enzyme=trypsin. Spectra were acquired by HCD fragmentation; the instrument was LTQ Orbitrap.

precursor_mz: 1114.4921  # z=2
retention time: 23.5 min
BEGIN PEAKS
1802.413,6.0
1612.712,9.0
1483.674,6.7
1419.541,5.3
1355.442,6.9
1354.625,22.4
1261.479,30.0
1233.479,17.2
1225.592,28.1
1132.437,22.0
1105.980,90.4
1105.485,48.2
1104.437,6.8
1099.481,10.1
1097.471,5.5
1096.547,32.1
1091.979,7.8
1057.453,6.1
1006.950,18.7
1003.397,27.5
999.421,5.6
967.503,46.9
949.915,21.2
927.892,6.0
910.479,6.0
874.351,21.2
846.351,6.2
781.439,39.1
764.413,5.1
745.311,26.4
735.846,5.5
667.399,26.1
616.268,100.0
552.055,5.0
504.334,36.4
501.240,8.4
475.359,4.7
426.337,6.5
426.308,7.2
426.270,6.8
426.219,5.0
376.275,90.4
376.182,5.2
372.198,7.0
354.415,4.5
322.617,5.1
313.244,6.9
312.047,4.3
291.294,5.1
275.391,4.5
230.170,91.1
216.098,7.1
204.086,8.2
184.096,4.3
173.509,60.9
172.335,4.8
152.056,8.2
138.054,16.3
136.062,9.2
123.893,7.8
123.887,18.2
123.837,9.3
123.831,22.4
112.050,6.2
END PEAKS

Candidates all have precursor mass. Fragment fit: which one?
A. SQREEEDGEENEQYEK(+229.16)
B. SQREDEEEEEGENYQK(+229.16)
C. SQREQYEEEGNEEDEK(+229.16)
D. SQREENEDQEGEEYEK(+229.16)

Option B: SQREDEEEEEGENYQK(+229.16). Number of matched b and y ions: 7 for A, 21 for B, 5 for C and 5 for D.

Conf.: firm, 99%
Marked peaks: 616.27 b5, 230.17 whole tag, 1105.98 p-NH3++, 376.28 y1, 1105.49 p-H2O++, 967.50 y6, 781.44 y4, 504.33 y2, 1096.55 y7, 1261.48 b10, 1225.59 y8, 1003.40 b8, 745.31 b6, 667.40 y3, 1354.63 y9, 1132.44 b9, 874.35 b7, 1006.95 y14++, 1233.48 a10, 1612.71 y11, 501.24 b4, 216.10 b2, 372.20 b3, 1104.44 a9, 1483.67 y10, 910.48 y5, 764.41 y4-NH3